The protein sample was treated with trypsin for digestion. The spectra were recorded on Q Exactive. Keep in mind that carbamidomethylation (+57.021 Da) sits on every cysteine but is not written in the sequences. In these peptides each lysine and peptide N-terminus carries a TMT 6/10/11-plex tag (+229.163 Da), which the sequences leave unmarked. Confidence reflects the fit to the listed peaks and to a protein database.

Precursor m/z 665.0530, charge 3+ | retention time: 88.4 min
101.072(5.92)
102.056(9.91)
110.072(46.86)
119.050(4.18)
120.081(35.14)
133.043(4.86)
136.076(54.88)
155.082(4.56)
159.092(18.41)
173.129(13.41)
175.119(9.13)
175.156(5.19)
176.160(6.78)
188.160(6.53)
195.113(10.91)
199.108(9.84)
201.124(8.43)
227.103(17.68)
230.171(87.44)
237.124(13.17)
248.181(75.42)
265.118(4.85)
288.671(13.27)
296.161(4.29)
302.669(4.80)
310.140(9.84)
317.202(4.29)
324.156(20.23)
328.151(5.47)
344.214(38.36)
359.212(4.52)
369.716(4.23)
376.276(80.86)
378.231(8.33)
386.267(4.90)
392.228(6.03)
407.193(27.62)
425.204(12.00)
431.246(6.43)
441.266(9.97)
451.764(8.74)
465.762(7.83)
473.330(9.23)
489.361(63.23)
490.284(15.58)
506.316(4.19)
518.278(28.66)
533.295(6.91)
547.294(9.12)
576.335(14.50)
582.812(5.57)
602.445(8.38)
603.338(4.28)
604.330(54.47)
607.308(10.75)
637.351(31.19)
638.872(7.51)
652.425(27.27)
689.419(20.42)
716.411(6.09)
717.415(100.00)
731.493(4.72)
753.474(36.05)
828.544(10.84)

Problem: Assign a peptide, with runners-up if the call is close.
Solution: NPYLPPETVTYLK (0.99)

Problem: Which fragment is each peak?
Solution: 376.28: y1 | 489.36: y2 | 652.43: y3 | 753.47: y4 | 638.87: y9 2+ | 344.21: b1 | 441.27: b2 | 604.33: b3 | 717.42: b4 | 576.34: a3 | 689.42: a4 | 173.13: int. TV-CO | 195.11: int. PP | 199.11: int. PE-CO | 201.12: int. TV | 227.10: int. PE | 237.12: int. TY-CO | 265.12: int. TY | 310.14: int. PET-H2O | 324.16: int. PPE | 328.15: int. PET | 425.20: int. PPET | 102.06: imm E | 136.08: imm Y | 230.17: intact tag